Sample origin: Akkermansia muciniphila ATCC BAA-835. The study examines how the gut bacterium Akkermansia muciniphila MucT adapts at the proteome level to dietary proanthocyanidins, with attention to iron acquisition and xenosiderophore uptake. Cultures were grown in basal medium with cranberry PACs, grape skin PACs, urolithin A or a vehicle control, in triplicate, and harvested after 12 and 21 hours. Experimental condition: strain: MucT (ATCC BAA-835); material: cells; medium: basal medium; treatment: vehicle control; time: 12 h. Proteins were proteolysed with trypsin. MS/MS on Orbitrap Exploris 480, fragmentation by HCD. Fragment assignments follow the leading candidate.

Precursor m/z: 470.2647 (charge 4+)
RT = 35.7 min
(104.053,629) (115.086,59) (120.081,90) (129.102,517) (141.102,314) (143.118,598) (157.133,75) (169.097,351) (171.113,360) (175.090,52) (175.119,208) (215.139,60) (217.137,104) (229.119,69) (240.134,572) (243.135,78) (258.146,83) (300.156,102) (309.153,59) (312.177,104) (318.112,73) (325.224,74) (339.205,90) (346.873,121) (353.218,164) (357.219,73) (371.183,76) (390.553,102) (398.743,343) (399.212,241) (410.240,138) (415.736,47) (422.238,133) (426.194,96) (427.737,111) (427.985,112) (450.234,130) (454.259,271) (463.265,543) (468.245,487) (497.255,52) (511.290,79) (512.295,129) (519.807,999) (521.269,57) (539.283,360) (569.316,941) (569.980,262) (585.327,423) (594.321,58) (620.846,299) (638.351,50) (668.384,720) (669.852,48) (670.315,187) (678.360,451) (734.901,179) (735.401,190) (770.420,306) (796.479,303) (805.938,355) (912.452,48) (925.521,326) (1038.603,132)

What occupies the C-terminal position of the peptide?
R, arginine.

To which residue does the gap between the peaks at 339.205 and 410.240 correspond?
That is a gap of 71.035, so it matches alanine (A) (residue mass 71.037).

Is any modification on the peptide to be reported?
The answer is no.

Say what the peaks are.
519.81 y9^2+, 569.32 y5, 668.38 y6, 104.05 immonium M, 143.12 a2, 240.13 int. APA, 463.27 y8^2+, 468.25 int. PAALD, 678.36 y12^2+, 585.33 y10^2+, 171.11 b2, 539.28 int. PAALDA, 805.94 y15^2+, 169.10 int. AP, 398.74 y7^2+, 925.52 y8, 141.10 int. AP-CO, 770.42 y14^2+, 796.48 y7, 620.85 y11^2+, 454.26 y8-H2O^2+, 569.98 y16^3+, 399.21 y3, 175.12 y1, 735.40 y13^2+ M+1, 734.90 y13^2+, 353.22 int. PAAL, 410.24 b5, 1038.60 y9, 512.30 y4, 346.87 y9^3+, 427.99 y16^4+ M+1, 427.74 y16^4+, 312.18 y2, 390.55 y10^3+, 300.16 int. ALD, 339.21 b4, 258.15 int. EK, 511.29 y9-NH3^2+, 243.14 int. IE, 318.11 int. DAM, 229.12 int. LD, 215.14 int. IE-CO, 638.35 b7, 669.85 y12-NH3^2+

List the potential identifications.
VAPAALDAMIEKVGLSHR
Conf.: confident, 99%
Other candidates: n/a